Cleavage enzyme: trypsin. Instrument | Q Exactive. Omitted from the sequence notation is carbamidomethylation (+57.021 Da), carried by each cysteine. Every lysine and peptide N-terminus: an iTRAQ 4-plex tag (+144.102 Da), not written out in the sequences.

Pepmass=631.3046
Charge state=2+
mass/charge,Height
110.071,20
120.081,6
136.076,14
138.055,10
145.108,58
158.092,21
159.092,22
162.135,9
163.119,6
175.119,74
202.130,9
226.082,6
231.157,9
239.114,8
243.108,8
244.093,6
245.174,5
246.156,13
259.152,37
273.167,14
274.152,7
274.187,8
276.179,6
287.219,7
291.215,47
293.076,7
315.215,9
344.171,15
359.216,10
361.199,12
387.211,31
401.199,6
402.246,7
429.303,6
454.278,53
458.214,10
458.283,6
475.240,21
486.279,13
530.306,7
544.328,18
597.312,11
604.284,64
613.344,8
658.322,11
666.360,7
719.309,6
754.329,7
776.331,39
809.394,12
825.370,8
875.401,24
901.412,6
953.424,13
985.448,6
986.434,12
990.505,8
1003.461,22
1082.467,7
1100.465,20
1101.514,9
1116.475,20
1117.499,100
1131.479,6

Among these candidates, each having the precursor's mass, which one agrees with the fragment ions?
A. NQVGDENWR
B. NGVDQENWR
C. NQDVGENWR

Answer: A

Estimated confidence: confident, 99%
Assignments:
  175.119 y1
  604.284 y4
  145.108 whole tag
  776.331 y6
  259.152 b1
  387.211 b2
  875.401 y7
  1003.461 y8
  159.092 imm(W)
  475.240 y3
  158.092 y1-NH3
  344.171 y2-NH3
  486.279 b3
  986.434 y8-NH3
  361.199 y2
  658.322 b5
  359.216 a2
  458.214 y3-NH3
  231.157 a1
  901.412 b7
  458.283 a3
  985.448 y8-H2O
  719.309 y5
  244.093 internal EN
  226.082 internal EN-H2O